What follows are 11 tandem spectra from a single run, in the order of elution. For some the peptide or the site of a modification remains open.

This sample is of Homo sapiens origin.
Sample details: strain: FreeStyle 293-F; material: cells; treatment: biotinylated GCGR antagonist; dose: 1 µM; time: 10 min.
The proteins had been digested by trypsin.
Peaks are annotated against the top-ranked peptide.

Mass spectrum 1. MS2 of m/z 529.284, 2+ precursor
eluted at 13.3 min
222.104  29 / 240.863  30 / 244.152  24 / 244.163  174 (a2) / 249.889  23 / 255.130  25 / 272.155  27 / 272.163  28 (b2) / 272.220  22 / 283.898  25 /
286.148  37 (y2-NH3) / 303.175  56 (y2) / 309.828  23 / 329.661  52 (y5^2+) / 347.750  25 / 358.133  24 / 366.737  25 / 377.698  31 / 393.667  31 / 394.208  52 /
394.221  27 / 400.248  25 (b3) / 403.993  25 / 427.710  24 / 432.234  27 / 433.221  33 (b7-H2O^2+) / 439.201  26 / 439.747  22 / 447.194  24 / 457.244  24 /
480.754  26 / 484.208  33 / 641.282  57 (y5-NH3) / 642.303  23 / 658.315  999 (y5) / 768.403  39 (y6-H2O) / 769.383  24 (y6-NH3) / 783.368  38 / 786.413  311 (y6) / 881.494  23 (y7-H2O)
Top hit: [+57.0215]-TLKPEEQR - 35%

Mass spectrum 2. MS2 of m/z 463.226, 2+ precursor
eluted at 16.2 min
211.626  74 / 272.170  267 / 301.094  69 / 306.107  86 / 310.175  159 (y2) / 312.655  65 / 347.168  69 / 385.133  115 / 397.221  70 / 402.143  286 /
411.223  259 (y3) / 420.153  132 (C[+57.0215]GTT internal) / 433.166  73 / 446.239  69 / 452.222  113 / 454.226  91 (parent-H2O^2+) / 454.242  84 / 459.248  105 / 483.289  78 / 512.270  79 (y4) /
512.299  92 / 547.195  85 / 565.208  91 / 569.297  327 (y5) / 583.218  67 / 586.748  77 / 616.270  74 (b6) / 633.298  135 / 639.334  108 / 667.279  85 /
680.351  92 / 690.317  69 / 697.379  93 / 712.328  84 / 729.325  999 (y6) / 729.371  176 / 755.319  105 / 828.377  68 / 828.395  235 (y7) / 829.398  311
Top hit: PVC[+57.0215]GTTYK - 99%
Theoretical neutral mass: 924.4375 Da
Matched intensity: 41%
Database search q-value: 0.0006

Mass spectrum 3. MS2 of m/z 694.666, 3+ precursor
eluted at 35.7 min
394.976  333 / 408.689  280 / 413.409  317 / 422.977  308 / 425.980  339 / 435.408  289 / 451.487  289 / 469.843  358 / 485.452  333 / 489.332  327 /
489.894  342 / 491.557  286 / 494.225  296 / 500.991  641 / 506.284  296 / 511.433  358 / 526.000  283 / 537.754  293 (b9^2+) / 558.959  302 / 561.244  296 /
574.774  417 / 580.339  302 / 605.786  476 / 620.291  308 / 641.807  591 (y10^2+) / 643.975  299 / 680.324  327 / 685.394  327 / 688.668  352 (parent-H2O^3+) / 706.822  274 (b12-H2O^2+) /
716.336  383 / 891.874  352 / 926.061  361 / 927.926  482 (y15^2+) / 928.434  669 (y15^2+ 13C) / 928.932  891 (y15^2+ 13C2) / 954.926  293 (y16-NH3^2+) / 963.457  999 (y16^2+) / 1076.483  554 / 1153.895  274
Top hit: [+57.0215]-VAQSIEDHHQEVIGFC[+57.0215]R - 35%

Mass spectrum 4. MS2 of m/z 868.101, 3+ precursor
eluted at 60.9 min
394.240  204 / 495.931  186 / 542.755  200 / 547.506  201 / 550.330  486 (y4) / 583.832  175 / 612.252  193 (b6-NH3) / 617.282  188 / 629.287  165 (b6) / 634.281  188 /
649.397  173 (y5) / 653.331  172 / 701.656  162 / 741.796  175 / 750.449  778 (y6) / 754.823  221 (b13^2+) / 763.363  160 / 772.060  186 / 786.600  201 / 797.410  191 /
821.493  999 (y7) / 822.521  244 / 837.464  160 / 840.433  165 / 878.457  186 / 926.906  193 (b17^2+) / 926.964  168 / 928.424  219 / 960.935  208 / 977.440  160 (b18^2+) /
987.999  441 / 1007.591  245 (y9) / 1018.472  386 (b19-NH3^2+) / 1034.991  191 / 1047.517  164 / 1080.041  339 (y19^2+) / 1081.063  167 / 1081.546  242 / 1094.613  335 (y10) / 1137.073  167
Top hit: SENLGQGDKPD[+57.0215]YFSSVATVVYLR - 15% / SENLGQGD[+57.0215]KPDYFSSVATVVYLR - 15% / SENLGQGDK[+57.0215]PDYFSSVATVVYLR - 5%

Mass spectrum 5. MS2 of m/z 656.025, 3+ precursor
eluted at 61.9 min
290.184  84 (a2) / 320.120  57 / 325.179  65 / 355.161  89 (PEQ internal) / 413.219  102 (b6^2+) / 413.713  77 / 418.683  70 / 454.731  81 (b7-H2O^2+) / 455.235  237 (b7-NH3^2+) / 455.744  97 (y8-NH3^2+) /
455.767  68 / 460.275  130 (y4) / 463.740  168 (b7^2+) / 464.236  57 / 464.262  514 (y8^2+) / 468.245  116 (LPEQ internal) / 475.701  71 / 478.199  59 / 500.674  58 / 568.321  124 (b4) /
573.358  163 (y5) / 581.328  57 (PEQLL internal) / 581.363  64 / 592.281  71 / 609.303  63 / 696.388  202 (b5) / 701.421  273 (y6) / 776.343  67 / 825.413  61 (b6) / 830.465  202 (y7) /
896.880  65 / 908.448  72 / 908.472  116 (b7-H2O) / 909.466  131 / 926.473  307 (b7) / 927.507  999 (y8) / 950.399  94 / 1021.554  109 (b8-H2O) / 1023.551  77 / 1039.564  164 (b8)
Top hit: [+57.0215]-FLLHQETLPEQLLAEK - 50% / FLLH[+57.0215]QETLPEQLLAEK - 15%

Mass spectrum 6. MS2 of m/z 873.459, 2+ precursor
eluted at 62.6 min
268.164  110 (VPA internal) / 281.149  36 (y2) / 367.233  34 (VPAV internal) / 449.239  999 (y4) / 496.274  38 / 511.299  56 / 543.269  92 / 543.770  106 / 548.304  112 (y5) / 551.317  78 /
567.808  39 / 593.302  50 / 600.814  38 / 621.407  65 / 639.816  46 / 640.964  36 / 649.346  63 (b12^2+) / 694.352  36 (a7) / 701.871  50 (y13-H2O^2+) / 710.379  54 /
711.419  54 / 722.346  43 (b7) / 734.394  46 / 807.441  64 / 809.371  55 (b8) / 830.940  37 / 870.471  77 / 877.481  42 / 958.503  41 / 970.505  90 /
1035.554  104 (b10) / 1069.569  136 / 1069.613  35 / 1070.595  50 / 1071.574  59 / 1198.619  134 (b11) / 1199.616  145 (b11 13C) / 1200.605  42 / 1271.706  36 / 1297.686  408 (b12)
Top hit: IDPHTGTSILYVPAVY - 90%
Theoretical neutral mass: 1744.9036 Da
Matched intensity: 61%
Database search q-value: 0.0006

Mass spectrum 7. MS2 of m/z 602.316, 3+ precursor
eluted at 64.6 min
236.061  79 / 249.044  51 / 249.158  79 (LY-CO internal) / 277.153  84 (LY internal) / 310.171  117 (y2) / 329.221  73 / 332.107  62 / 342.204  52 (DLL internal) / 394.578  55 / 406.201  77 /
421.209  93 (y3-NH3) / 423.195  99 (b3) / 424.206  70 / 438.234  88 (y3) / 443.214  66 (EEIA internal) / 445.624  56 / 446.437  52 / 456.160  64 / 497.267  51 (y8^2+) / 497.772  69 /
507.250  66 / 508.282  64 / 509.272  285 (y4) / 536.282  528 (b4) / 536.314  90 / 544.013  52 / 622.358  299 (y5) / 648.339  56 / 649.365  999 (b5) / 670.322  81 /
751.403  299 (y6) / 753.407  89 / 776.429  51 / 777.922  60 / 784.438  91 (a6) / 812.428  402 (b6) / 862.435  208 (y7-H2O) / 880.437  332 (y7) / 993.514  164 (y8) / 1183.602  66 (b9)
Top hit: [+57.0215]-LHDLLYIEEIAQYK - 70% / LH[+57.0215]DLLYIEEIAQYK - 5%

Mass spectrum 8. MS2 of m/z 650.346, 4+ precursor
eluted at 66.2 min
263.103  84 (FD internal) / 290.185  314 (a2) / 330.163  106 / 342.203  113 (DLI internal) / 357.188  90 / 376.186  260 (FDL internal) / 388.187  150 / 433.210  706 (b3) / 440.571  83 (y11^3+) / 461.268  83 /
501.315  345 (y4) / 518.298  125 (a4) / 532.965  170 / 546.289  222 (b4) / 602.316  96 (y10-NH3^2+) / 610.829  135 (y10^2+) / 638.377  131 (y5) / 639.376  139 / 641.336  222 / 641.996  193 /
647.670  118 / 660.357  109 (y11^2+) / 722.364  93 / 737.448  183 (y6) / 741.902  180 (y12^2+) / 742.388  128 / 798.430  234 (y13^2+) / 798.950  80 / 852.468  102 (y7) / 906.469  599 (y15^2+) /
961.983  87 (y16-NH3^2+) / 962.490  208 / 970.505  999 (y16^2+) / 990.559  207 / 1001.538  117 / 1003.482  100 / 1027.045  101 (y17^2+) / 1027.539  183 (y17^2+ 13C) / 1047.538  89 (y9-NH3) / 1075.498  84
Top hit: [+57.0215]-LFDLIQSELYVRPDDVHVNIR - 70%

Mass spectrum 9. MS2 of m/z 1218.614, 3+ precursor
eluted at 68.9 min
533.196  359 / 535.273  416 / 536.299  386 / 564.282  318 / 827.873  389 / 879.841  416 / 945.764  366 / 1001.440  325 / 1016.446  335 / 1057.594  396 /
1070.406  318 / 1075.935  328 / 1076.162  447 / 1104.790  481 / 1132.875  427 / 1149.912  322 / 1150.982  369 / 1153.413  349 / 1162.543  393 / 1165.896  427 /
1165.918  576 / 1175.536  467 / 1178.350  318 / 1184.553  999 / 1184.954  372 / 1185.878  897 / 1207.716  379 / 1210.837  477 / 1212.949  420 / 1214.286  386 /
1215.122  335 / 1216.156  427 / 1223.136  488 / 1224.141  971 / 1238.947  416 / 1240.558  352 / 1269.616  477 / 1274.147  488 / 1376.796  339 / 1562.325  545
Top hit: none found

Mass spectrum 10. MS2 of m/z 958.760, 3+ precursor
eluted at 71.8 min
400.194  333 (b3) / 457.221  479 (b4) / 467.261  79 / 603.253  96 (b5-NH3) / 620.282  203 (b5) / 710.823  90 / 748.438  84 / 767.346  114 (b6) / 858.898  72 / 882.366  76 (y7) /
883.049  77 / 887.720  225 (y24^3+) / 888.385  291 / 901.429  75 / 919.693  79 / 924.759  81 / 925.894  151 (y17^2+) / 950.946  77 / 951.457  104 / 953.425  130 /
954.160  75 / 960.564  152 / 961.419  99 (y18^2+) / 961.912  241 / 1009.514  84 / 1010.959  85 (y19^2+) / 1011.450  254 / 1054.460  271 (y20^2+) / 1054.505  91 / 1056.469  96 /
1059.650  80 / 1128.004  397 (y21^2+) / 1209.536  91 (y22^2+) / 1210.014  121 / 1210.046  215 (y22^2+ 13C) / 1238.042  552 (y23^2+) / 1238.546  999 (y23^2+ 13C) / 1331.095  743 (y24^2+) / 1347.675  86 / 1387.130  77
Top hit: NVWGYFSVAAAGGLHEFADSQFGHC[+57.0215]F - 90%
Theoretical neutral mass: 2873.2656 Da
Matched intensity: 66%
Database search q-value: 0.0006

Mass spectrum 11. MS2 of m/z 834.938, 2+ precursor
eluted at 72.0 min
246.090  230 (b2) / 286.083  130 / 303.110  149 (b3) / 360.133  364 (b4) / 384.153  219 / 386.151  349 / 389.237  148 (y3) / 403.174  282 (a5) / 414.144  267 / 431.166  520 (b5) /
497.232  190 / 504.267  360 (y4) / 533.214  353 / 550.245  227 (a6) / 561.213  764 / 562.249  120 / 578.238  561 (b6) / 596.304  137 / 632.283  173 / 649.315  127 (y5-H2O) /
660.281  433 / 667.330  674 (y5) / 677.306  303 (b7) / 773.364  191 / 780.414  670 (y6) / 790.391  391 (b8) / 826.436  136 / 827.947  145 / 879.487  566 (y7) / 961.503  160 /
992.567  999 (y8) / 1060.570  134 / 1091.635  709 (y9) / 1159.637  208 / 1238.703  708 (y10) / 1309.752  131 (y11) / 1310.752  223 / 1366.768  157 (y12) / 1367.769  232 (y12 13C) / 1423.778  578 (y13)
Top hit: [+57.0215]-GMGGAFVLVLYDEIK - 60% / GM[+57.0215]GGAFVLVLYDEIK - 5% / GM[+57.0215]GGAFVLVLYDELK - 5%